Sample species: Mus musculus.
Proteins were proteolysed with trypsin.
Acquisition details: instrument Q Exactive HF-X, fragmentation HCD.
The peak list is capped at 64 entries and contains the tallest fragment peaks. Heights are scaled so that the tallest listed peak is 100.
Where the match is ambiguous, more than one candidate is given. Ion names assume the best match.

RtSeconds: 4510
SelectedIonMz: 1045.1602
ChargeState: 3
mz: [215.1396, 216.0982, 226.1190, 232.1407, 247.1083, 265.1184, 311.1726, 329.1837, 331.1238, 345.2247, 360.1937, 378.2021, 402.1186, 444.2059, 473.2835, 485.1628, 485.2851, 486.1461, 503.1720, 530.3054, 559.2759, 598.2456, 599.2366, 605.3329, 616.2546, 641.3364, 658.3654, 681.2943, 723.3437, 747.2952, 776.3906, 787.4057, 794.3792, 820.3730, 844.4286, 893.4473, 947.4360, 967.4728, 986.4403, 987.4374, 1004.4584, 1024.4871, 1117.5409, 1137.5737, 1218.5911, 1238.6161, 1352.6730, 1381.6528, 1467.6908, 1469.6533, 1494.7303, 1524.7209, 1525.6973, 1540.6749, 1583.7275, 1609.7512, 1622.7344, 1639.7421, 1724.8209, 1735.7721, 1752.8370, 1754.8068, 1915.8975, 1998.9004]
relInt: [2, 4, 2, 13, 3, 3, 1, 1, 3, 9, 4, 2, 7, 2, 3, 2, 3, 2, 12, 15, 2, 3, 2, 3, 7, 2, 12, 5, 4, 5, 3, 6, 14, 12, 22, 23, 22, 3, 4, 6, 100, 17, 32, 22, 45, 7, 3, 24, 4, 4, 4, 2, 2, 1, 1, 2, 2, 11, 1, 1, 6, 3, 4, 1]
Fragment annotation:
215.1396  int. LT
216.0982  int. TN
232.1407  y2
247.1083  int. YT-H2O
265.1184  int. YT
311.1726  int. LTN-H2O
329.1837  int. LTN
331.1238  int. TND
345.2247  y3
360.1937  int. LYT-H2O
378.2021  int. LYT
444.2059  int. LTND
473.2835  y4
530.3054  y5
559.2759  y11++
641.3364  y6-NH3
658.3654  y6
681.2943  b7
787.4057  y7
794.3792  b8
820.3730  b16++
844.4286  y8
893.4473  b9
947.4360  y9
986.4403  y10-H2O
987.4374  y10-NH3
1004.4584  y10
1024.4871  b10
1117.5409  y11
1137.5737  b11
1218.5911  y12
1238.6161  b12
1352.6730  b13
1381.6528  y13
1467.6908  b14
1494.7303  y14
1524.7209  b15
1609.7512  y15
1639.7421  b16
1724.8209  a17
1752.8370  b17
1915.8975  b18
Best hit: VASGNDHLVMLTNDGDLYTLGCGEQGQLGR, probability 99%
Modified residues: none
Calculated monoisotopic mass: 3132.4604 Da
Mass error: -0.5 ppm
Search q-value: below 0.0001
Protein match: Regulator of chromosome condensation (Rcc1, Q8VE37)
Residues the ladder does not order: V1-H7, G29-R30